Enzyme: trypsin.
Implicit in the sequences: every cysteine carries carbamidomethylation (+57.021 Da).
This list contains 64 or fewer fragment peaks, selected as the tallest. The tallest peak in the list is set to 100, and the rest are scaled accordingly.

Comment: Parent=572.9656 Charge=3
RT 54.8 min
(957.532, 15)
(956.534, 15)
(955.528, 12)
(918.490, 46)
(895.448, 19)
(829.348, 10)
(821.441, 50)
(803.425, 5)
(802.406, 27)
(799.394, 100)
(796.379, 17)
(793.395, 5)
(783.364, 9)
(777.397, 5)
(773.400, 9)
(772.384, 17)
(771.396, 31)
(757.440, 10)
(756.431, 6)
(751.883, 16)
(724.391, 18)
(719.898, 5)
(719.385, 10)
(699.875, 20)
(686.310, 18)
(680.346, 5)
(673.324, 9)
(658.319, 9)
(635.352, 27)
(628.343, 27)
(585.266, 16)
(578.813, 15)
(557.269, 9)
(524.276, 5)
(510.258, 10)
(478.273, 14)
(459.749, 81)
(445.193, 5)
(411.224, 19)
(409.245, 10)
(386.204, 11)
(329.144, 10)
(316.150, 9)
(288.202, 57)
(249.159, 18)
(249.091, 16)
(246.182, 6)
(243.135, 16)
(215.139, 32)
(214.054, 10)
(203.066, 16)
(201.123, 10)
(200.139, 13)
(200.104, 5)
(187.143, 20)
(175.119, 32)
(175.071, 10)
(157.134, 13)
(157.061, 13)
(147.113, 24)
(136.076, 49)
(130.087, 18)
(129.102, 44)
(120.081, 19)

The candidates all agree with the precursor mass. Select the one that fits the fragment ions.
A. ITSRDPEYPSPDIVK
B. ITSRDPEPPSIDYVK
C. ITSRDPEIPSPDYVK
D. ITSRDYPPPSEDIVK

B fits best.

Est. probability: 99%
Fragment annotation: 147.11 = y1, 246.18 = y2, 409.25 = y3, 524.28 = y4, 724.39 = y6, 821.44 = y7, 411.22 = y7^2, 918.49 = y8, 459.75 = y8^2, 751.88 = y13^2, 802.41 = y14^2, 215.14 = b2, 799.39 = b7, 129.10 = y1-18, 130.09 = y1-17, 803.43 = y7-18, 793.40 = y14-18^2, 187.14 = a2, 771.40 = a7, 201.12 = internal SI, 316.15 = internal SID, 510.26 = internal PPSID, 673.32 = internal PPSIDY, 136.08 = immonium Y